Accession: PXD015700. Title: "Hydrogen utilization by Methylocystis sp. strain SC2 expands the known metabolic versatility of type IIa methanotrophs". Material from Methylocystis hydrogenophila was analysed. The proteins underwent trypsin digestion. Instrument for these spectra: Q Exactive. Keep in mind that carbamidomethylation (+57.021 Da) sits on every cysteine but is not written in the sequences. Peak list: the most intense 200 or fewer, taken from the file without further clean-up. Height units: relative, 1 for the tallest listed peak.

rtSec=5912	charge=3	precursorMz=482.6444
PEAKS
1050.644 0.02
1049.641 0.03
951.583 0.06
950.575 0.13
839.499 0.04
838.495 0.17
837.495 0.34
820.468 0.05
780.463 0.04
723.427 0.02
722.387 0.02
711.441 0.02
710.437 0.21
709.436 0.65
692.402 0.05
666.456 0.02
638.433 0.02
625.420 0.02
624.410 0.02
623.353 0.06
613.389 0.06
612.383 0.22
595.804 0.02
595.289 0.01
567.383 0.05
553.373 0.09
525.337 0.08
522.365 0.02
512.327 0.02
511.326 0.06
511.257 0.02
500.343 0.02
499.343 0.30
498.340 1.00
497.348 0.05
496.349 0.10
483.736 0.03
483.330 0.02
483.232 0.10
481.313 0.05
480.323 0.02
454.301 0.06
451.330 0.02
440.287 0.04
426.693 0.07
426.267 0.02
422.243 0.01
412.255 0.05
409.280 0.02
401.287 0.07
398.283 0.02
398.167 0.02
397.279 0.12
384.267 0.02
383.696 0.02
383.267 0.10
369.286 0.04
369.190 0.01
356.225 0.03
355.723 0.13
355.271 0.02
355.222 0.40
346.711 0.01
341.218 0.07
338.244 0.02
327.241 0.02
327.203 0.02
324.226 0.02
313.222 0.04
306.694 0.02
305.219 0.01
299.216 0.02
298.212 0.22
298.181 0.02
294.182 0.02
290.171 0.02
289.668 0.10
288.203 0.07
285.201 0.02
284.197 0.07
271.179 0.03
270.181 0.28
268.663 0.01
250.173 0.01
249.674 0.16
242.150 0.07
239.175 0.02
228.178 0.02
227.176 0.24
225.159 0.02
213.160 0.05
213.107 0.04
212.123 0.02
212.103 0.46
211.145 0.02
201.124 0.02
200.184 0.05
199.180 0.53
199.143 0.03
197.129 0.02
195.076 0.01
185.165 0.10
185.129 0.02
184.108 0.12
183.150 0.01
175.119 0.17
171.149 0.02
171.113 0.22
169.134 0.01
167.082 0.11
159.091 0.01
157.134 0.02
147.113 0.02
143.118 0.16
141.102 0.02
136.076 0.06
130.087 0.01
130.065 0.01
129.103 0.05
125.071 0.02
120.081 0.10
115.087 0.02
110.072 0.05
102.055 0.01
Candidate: LIAVVLGAPNPILR (very high, 99%)
Modifications: none
Elemental formula: C68H120N18O16
Calculated mass: 1444.9130 Da
Precursor mass error: -1.1 ppm
Explained intensity: 79%
Bonds covered: 12 of 13
Peak assignments:
y_1	175.12
y_2	288.20
y_3	401.29
y_4	498.34
y_4++	249.67
y_5	612.38
y_5++	306.69
y_6	709.44
y_6++	355.22
y_8	837.50
y_9	950.58
y_10	1049.64
b_2	227.18
b_3	298.21
b_4	397.28
b_5	496.35
b_7	666.46
y_2-NH3	271.18
y_5-NH3++	298.18
y_6-NH3	692.40
y_6-NH3++	346.71
y_8-NH3	820.47
a_2	199.18
a_4	369.29
internal AV-CO	143.12
internal IA-CO	157.13
internal AV	171.11
internal VV-CO	171.15
internal PI-CO	183.15
internal PN-CO	184.11
internal IA	185.13
internal VL-CO	185.17
internal VV	199.14
internal PI	211.15
internal PN	212.10
internal VL	213.16
internal LGA	242.15
internal AVV	270.18
internal IAV	284.20
internal PIL	324.23
internal VLGA	341.22
internal IAVV	383.27
internal PNPI	422.24
a_2 13C	200.18
internal PN 13C	213.11
b_2 13C	228.18
y_4++ 13C	250.17
internal IAV 13C	285.20
b_3 13C	299.22
y_6++ 13C	355.72
y_6++ 13C2	356.23
internal IAVV 13C	384.27
b_4 13C	398.28
b_5 13C	497.35
y_4 13C	499.34
y_4 13C2	500.34
y_5 13C	613.39
y_6 13C	710.44
y_6 13C2	711.44
y_8 13C	838.50
y_8 13C2	839.50
y_9 13C	951.58
y_10 13C	1050.64